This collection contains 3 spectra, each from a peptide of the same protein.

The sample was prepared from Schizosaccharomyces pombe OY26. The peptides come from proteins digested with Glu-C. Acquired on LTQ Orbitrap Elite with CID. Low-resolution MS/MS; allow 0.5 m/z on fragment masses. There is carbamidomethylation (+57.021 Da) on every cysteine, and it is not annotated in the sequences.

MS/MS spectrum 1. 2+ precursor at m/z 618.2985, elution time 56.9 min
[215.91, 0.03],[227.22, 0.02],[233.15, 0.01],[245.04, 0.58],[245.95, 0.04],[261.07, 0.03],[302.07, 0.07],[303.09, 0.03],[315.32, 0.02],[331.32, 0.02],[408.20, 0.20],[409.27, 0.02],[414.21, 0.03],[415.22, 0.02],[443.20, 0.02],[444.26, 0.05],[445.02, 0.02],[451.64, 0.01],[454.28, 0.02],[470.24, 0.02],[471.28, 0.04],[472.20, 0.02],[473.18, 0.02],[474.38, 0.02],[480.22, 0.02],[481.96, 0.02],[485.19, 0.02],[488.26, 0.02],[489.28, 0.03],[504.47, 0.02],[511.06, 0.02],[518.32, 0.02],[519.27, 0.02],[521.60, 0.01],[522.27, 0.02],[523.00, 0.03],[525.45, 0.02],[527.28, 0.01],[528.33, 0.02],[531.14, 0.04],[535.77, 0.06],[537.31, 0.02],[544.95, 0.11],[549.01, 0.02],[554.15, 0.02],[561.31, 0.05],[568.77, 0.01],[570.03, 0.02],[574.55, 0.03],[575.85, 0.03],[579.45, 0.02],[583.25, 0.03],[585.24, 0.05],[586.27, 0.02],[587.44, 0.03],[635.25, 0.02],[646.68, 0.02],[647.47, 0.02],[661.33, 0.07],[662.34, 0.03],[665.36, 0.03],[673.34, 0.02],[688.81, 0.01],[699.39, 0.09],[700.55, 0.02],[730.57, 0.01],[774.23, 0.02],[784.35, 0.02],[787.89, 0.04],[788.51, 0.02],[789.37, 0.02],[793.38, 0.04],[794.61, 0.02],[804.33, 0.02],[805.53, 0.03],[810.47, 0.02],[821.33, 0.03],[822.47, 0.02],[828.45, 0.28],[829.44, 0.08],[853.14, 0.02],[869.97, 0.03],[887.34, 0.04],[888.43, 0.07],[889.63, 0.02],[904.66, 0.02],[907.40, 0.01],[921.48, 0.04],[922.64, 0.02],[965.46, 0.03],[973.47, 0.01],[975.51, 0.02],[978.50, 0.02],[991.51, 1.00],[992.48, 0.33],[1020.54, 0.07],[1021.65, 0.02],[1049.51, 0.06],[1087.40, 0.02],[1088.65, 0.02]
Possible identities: {"SVAARDVEYPE": "99%"}
Ion assignments:
- 227.22: y2-18
- 245.04: y2
- 408.20: y3
- 409.27: y3 isotope
- 544.95: b10^2
- 583.25: b6-17
- 699.39: b7
- 700.55: b7 isotope
- 828.45: b8
- 829.44: b8 isotope
- 991.51: b9
- 992.48: b9 isotope
- 1049.51: y9
- 1088.65: b10

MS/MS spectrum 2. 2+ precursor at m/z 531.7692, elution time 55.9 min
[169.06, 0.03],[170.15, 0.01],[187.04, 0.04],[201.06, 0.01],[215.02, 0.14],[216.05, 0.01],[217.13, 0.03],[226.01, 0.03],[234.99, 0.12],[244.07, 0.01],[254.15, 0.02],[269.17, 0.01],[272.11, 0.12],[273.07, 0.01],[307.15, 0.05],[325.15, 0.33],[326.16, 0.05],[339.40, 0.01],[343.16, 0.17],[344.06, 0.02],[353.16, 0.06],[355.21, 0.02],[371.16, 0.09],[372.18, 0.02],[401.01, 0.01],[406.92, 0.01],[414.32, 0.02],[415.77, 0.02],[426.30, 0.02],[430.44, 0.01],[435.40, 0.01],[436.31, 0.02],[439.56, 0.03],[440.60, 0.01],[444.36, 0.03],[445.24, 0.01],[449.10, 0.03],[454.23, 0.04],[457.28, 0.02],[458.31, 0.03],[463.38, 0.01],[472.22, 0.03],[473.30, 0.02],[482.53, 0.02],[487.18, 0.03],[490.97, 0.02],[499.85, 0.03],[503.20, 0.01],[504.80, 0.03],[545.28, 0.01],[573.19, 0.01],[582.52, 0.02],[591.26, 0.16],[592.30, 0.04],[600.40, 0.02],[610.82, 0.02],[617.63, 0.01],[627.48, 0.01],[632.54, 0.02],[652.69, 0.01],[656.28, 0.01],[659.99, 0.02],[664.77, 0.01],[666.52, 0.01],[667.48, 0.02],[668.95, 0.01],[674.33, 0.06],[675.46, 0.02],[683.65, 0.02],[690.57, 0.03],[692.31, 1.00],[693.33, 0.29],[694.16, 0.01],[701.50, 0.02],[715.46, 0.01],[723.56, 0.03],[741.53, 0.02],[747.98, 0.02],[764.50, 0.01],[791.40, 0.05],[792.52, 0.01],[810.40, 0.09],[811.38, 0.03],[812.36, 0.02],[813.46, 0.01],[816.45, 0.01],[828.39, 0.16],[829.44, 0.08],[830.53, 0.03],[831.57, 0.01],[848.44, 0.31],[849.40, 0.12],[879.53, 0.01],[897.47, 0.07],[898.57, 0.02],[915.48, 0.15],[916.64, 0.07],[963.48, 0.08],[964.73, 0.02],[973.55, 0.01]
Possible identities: {"VDGVTKDLSE": "99%"}
Ion assignments:
- 187.04: a2
- 215.02: b2
- 217.13: y2-18
- 234.99: y2
- 272.11: b3
- 343.16: a4
- 353.16: b4-18
- 371.16: b4
- 372.18: b4 isotope
- 454.23: b5-18
- 472.22: b5
- 591.26: y5
- 592.30: y5 isotope
- 600.40: b6
- 674.33: y6-18
- 675.46: y6-18 isotope
- 692.31: y6
- 693.33: y6 isotope
- 791.40: y7
- 792.52: y7 isotope
- 810.40: b8-18
- 828.39: b8
- 829.44: b8 isotope
- 848.44: y8
- 849.40: y8 isotope
- 897.47: b9-18
- 915.48: b9
- 916.64: b9 isotope
- 963.48: y9

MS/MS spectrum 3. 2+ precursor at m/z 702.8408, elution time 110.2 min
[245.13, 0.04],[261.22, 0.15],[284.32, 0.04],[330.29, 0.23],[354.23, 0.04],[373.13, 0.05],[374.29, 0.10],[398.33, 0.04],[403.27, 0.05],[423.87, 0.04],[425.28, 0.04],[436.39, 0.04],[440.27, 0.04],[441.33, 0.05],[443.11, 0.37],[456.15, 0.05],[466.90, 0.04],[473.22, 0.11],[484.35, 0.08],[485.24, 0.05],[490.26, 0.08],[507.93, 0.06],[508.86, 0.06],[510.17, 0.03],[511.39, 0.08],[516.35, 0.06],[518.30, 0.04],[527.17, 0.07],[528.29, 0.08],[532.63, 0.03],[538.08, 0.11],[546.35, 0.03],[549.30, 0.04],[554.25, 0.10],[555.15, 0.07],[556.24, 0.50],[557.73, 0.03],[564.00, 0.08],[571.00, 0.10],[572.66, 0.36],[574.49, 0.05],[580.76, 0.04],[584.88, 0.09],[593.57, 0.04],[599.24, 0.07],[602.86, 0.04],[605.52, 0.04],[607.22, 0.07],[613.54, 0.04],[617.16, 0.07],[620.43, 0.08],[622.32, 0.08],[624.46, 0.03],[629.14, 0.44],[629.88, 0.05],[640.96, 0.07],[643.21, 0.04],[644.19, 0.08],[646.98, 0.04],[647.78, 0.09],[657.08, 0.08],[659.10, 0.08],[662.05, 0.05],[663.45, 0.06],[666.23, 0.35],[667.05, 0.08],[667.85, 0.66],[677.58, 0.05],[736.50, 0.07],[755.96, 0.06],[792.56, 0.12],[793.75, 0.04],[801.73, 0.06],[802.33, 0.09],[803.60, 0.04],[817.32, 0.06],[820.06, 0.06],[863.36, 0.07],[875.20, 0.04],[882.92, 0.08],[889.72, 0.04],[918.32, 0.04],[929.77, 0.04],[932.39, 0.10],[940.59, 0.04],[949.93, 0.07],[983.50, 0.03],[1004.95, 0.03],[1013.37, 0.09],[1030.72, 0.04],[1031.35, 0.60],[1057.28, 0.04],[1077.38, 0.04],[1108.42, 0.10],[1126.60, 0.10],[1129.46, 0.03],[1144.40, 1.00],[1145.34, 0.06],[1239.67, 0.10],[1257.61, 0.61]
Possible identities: {"LSTADDVDDVLLE": "99%"}
Ion assignments:
- 261.22: y2
- 373.13: b4
- 374.29: y3
- 473.22: y4
- 802.33: y7
- 817.32: b8
- 932.39: b9
- 1013.37: b10-18
- 1031.35: b10
- 1126.60: b11-18
- 1144.40: b11
- 1145.34: b11 isotope
- 1239.67: b12-18
- 1257.61: b12

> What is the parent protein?
Uncharacterized ABC transporter ATP-binding protein C16H5.08c (SPBC16H5.08c, O42943).

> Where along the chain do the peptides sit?
VDGVTKDLSE (42-51), SVAARDVEYPE (120-130), LSTADDVDDVLLE (170-182).

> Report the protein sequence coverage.
Of 618 residues, they cover 34 (6%).